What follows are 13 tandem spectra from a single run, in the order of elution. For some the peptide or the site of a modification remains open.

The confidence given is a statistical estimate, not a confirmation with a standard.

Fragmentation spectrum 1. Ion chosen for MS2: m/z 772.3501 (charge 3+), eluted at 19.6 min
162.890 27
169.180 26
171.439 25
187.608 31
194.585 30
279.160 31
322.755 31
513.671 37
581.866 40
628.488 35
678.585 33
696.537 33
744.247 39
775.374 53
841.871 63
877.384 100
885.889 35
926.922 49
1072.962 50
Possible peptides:
1. VAGSM[+15.9949]VASGDMAHATHPNYPER picked at isotope +1 - 60%
Fragment ions:
162.890 27 unassigned
169.180 26 unassigned
171.439 25 unassigned
187.608 31 unassigned
194.585 30 unassigned
279.160 31 unassigned
322.755 31 unassigned
513.671 37 unassigned
581.866 40 unassigned
628.488 35 unassigned
678.585 33 unassigned
696.537 33 unassigned
744.247 39 unassigned
775.374 53 y6
841.871 63 y15^2+
877.384 100 y16^2+
885.889 35 unassigned
926.922 49 y17^2+
1072.962 50 unassigned

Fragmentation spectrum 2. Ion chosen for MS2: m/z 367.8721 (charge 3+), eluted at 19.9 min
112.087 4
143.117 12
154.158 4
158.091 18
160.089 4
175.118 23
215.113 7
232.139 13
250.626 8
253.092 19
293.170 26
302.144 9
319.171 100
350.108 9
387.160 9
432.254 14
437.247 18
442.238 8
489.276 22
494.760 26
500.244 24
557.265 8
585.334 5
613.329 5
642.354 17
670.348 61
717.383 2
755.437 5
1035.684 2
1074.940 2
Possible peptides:
1. LDRDLGISGR - 99%
Calculated mass: 1100.5938 Da
Precursor mass error: +0.6 ppm
Fragment ions:
112.087 4 immonium R-NH3
143.117 12 unassigned
154.158 4 unassigned
158.091 18 y1-NH3
160.089 4 y3^2+
175.118 23 y1
215.113 7 y2-NH3
232.139 13 y2
250.626 8 b4^2+
253.092 19 unassigned
293.170 26 y6-NH3^2+
302.144 9 y3-NH3
319.171 100 y3
350.108 9 unassigned
387.160 9 internal-DRD
432.254 14 y4
437.247 18 y8^2+
442.238 8 internal-RDLG
489.276 22 y5
494.760 26 y9^2+
500.244 24 b4
557.265 8 unassigned
585.334 5 y6-NH3
613.329 5 b5
642.354 17 a6
670.348 61 b6
717.383 2 y7
755.437 5 unassigned
1035.684 2 unassigned
1074.940 2 unassigned

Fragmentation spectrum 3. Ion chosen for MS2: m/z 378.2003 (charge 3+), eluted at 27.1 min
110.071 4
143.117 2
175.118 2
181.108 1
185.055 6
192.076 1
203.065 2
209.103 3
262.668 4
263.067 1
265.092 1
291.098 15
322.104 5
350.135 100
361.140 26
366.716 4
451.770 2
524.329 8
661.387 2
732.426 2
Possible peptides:
1. DDGIAHHLVR - 99%
Calculated mass: 1131.5785 Da
Precursor mass error: +0.5 ppm
Fragment ions:
110.071 4 immonium H
143.117 2 unassigned
175.118 2 y1
181.108 1 unassigned
185.055 6 unassigned
192.076 1 unassigned
203.065 2 a2
209.103 3 unassigned
262.668 4 y4^2+
263.067 1 unassigned
265.092 1 unassigned
291.098 15 unassigned
322.104 5 unassigned
350.135 100 unassigned
361.140 26 unassigned
366.716 4 y6^2+
451.770 2 y8^2+
524.329 8 y4
661.387 2 y5
732.426 2 y6

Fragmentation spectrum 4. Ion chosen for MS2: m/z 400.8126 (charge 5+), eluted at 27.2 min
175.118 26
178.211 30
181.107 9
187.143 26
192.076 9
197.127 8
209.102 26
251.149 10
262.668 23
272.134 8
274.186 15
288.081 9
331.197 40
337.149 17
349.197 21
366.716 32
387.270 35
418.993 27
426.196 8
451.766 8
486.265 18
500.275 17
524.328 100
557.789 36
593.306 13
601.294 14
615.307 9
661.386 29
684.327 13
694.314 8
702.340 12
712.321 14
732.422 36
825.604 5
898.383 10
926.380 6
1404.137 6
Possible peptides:
1. LTLRDESADD[-18.0106]GIAHHLVR - 85%
Calculated mass: 1999.0235 Da
Precursor mass error: +1.5 ppm
Fragment ions:
175.118 26 y1
178.211 30 unassigned
181.107 9 internal-AH-CO
187.143 26 a2
192.076 9 unassigned
197.127 8 b2-H2O
209.102 26 internal-AH
251.149 10 internal-HL
262.668 23 y4^2+
272.134 8 internal-RD
274.186 15 y2
288.081 9 unassigned
331.197 40 y5^2+
337.149 17 unassigned
349.197 21 unassigned
366.716 32 y6^2+
387.270 35 y3
418.993 27 unassigned
426.196 8 unassigned
451.766 8 y8^2+
486.265 18 internal-TLRD
500.275 17 y9^2+
524.328 100 y4
557.789 36 y10^2+
593.306 13 y11^2+
601.294 14 unassigned
615.307 9 unassigned
661.386 29 y5
684.327 13 unassigned
694.314 8 unassigned
702.340 12 unassigned
712.321 14 unassigned
732.422 36 y6
825.604 5 unassigned
898.383 10 unassigned
926.380 6 unassigned
1404.137 6 unassigned

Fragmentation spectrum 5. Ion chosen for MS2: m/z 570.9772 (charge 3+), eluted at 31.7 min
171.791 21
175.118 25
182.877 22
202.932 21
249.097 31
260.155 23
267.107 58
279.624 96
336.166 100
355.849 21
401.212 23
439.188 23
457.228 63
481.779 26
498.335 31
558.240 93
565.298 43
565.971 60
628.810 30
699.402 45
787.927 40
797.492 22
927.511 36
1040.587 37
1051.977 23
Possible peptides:
1. HEPGHLIEVN[+0.9840]AGPVLK - 75%
Fragment ions:
171.791 21 unassigned
175.118 25 unassigned
182.877 22 unassigned
202.932 21 unassigned
249.097 31 b2-H2O
260.155 23 unassigned
267.107 58 b2
279.624 96 b5^2+
336.166 100 b6^2+
355.849 21 unassigned
401.212 23 unassigned
439.188 23 unassigned
457.228 63 b8^2+
481.779 26 unassigned
498.335 31 unassigned
558.240 93 b5
565.298 43 precursor-NH3^3+
565.971 60 unassigned
628.810 30 unassigned
699.402 45 y7
787.927 40 unassigned
797.492 22 unassigned
927.511 36 y9
1040.587 37 y10
1051.977 23 unassigned

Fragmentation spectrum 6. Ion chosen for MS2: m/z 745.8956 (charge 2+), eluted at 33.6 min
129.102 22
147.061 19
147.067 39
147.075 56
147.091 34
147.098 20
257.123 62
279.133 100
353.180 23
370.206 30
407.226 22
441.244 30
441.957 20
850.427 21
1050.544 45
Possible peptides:
1. GAQLAVTSVEQKPY - 90%
Calculated mass: 1489.7777 Da
Precursor mass error: -0.7 ppm
Fragment ions:
129.102 22 unassigned
147.061 19 unassigned
147.067 39 unassigned
147.075 56 unassigned
147.091 34 unassigned
147.098 20 unassigned
257.123 62 b3
279.133 100 y2
353.180 23 b4-NH3
370.206 30 b4
407.226 22 y3
441.244 30 b5
441.957 20 unassigned
850.427 21 y7
1050.544 45 y9

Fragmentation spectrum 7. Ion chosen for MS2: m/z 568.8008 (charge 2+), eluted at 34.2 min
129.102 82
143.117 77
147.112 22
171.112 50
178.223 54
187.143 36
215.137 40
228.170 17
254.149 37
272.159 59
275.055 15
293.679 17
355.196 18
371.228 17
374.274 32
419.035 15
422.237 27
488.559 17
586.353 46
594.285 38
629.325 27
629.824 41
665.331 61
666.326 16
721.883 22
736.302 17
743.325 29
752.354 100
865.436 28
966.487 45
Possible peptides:
1. AVTLSAGDFGAK - 99%
Calculated mass: 1135.5873 Da
Precursor mass error: -0.3 ppm
Fragment ions:
129.102 82 y1-H2O
143.117 77 a2
147.112 22 y1
171.112 50 b2
178.223 54 unassigned
187.143 36 internal-TL-CO
215.137 40 internal-TL
228.170 17 unassigned
254.149 37 b3-H2O
272.159 59 b3
275.055 15 unassigned
293.679 17 unassigned
355.196 18 unassigned
371.228 17 unassigned
374.274 32 unassigned
419.035 15 unassigned
422.237 27 y4
488.559 17 unassigned
586.353 46 unassigned
594.285 38 y6
629.325 27 unassigned
629.824 41 unassigned
665.331 61 unassigned
666.326 16 unassigned
721.883 22 unassigned
736.302 17 unassigned
743.325 29 unassigned
752.354 100 y8
865.436 28 y9
966.487 45 y10

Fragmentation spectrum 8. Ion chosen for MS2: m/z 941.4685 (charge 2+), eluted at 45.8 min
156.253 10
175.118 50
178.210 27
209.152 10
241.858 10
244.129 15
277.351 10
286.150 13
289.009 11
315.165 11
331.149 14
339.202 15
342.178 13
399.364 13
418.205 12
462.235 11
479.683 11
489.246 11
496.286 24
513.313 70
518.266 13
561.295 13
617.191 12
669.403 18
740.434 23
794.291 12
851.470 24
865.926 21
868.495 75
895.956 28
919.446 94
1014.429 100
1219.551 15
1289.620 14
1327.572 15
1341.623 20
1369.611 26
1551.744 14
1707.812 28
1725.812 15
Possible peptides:
1. TAAAFALAC[+57.0215]DQAGVPLQR + a sodium ion in place of a proton (+21.982 Da) (site open) - 40%
Fragment ions:
156.253 10 unassigned
175.118 50 y1
178.210 27 unassigned
209.152 10 unassigned
241.858 10 unassigned
244.129 15 b3
277.351 10 unassigned
286.150 13 y2-NH3
289.009 11 unassigned
315.165 11 b4
331.149 14 unassigned
339.202 15 internal-PLQ
342.178 13 unassigned
399.364 13 unassigned
418.205 12 unassigned
462.235 11 b5
479.683 11 unassigned
489.246 11 unassigned
496.286 24 y4-NH3
513.313 70 y4
518.266 13 unassigned
561.295 13 unassigned
617.191 12 unassigned
669.403 18 y6
740.434 23 y7
794.291 12 unassigned
851.470 24 y8-NH3
865.926 21 unassigned
868.495 75 y8
895.956 28 unassigned
919.446 94 unassigned
1014.429 100 b10
1219.551 15 y11-NH3
1289.620 14 unassigned
1327.572 15 unassigned
1341.623 20 a14
1369.611 26 b14
1551.744 14 unassigned
1707.812 28 b17
1725.812 15 unassigned

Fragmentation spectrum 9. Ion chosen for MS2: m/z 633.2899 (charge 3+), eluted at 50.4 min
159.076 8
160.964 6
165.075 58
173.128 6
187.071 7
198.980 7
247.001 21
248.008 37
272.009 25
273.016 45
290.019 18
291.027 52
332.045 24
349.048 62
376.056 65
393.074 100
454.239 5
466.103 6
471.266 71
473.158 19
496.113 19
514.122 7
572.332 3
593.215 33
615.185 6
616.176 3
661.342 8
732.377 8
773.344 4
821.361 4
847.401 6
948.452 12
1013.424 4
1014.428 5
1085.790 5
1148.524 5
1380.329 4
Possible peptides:
1. DAGYTELAETDAW[+3.9949]PAAGR - 40%
Fragment ions:
159.076 8 a2
160.964 6 unassigned
165.075 58 unassigned
173.128 6 unassigned
187.071 7 b2
198.980 7 unassigned
247.001 21 unassigned
248.008 37 unassigned
272.009 25 unassigned
273.016 45 unassigned
290.019 18 unassigned
291.027 52 unassigned
332.045 24 unassigned
349.048 62 unassigned
376.056 65 unassigned
393.074 100 unassigned
454.239 5 y5-NH3
466.103 6 unassigned
471.266 71 y5
473.158 19 unassigned
496.113 19 unassigned
514.122 7 unassigned
572.332 3 unassigned
593.215 33 unassigned
615.185 6 unassigned
616.176 3 unassigned
661.342 8 y6
732.377 8 y7
773.344 4 unassigned
821.361 4 b8
847.401 6 y8
948.452 12 y9
1013.424 4 unassigned
1014.428 5 unassigned
1085.790 5 unassigned
1148.524 5 y11
1380.329 4 unassigned

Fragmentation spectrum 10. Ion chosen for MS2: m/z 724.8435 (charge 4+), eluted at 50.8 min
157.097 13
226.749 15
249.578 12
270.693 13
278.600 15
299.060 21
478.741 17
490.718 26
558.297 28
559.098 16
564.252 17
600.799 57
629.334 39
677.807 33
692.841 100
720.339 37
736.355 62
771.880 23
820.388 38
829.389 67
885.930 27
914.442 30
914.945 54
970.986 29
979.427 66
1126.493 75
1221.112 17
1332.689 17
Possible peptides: no peptide assigned

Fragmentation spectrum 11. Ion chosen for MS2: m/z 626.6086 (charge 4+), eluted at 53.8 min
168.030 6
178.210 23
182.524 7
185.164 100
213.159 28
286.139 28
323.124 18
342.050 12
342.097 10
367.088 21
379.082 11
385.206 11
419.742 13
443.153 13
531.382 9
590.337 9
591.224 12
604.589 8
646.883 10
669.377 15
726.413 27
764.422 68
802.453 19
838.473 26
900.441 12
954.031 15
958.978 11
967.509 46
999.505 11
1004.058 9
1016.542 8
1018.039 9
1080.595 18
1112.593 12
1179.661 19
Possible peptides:
1. VIN[+0.9840]GLVDKGNTVIVIEHNLDVIK - 85%
Calculated mass: 2502.4057 Da
Precursor mass error: -0.2 ppm
Fragment ions:
168.030 6 unassigned
178.210 23 unassigned
182.524 7 unassigned
185.164 100 a2
213.159 28 b2
286.139 28 internal-IN[+0.9840]G
323.124 18 unassigned
342.050 12 unassigned
342.097 10 unassigned
367.088 21 unassigned
379.082 11 unassigned
385.206 11 b4
419.742 13 y7^2+
443.153 13 unassigned
531.382 9 unassigned
590.337 9 y10^2+
591.224 12 unassigned
604.589 8 unassigned
646.883 10 y11^2+
669.377 15 y18^3+
726.413 27 unassigned
764.422 68 y21^3+
802.453 19 unassigned
838.473 26 y7
900.441 12 unassigned
954.031 15 y17^2+
958.978 11 unassigned
967.509 46 y8
999.505 11 unassigned
1004.058 9 unassigned
1016.542 8 unassigned
1018.039 9 unassigned
1080.595 18 y9
1112.593 12 b11
1179.661 19 y10

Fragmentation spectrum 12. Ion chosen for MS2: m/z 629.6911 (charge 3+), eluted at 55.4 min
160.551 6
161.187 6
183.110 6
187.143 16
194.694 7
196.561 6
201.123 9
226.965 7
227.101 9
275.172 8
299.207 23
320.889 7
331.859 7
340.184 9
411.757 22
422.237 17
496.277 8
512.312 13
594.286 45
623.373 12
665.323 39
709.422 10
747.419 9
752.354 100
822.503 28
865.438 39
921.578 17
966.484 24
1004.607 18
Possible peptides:
1. LK[+57.0215]PEILAVTLSAGDFGAK - 35%
2. [+57.0215]-LKPEILAVTLSAGDFGAK - 30%
Positional isomers that this scan does not fully resolve.
Fragment ions (first sequence):
160.551 6 unassigned
161.187 6 unassigned
183.110 6 unassigned
187.143 16 unassigned
194.694 7 unassigned
196.561 6 unassigned
201.123 9 y2-NH3
226.965 7 unassigned
227.101 9 internal-PE
275.172 8 y3
299.207 23 b2
320.889 7 unassigned
331.859 7 unassigned
340.184 9 internal-PEI
411.757 22 b7^2+
422.237 17 y4
496.277 8 unassigned
512.312 13 unassigned
594.286 45 y6
623.373 12 internal-PEILAV
665.323 39 y7
709.422 10 unassigned
747.419 9 unassigned
752.354 100 y8
822.503 28 b7
865.438 39 y9
921.578 17 b8
966.484 24 y10
1004.607 18 b9-H2O

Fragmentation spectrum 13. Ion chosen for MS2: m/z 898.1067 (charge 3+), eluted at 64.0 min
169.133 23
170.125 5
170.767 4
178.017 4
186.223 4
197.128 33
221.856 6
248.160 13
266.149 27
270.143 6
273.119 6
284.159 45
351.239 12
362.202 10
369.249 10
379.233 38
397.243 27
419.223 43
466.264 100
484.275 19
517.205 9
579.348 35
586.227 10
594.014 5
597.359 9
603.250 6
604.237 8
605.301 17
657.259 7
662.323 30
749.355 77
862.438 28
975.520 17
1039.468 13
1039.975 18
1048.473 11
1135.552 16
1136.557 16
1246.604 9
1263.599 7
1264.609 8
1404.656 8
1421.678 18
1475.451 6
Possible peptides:
1. [+26.0157]-VASISLPTSC[+57.0215]ASAGTQC[+57.0215]LISGWGNTK - 90%
Calculated mass: 2691.2996 Da
Precursor mass error: -0.5 ppm
Fragment ions:
169.133 23 a2
170.125 5 unassigned
170.767 4 unassigned
178.017 4 unassigned
186.223 4 unassigned
197.128 33 b2
221.856 6 unassigned
248.160 13 y2
266.149 27 b3-H2O
270.143 6 unassigned
273.119 6 internal-GNT
284.159 45 b3
351.239 12 unassigned
362.202 10 y3
369.249 10 a4
379.233 38 b4-H2O
397.243 27 b4
419.223 43 y4
466.264 100 b5-H2O
484.275 19 b5
517.205 9 internal-PTSC[+57.0215]A
579.348 35 b6-H2O
586.227 10 unassigned
594.014 5 unassigned
597.359 9 b6
603.250 6 unassigned
604.237 8 internal-PTSC[+57.0215]AS
605.301 17 y5
657.259 7 unassigned
662.323 30 y6
749.355 77 y7
862.438 28 y8
975.520 17 y9
1039.468 13 y20-H2O^2+
1039.975 18 y20-H2O^2+ isotope
1048.473 11 y20^2+
1135.552 16 y10
1136.557 16 y10 isotope
1246.604 9 unassigned
1263.599 7 y11
1264.609 8 y11 isotope
1404.656 8 y13-NH3
1421.678 18 y13
1475.451 6 unassigned

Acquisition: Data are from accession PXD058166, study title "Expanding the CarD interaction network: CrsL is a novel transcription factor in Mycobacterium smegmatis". The sample derives from Mycolicibacterium smegmatis. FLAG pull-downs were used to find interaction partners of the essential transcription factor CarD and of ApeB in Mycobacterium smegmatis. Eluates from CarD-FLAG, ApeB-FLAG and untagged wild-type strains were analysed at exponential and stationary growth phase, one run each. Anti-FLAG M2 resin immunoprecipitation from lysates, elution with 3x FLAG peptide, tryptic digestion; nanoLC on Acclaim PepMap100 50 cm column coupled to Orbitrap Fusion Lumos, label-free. Sample conditions: material: cells; genotype: ApeB-FLAG; treatment: anhydrotetracycline induction; dose: 10 ng/mL anhydrotetracycline; time: exponential phase (6 h); medium: Middlebrook 7H9 with 0.2% glycerol and 0.05% Tween 80; extract: anti-FLAG immunoprecipitation eluate. Proteins were subjected to digestion with trypsin. Instrument: Orbitrap Fusion Lumos, HCD.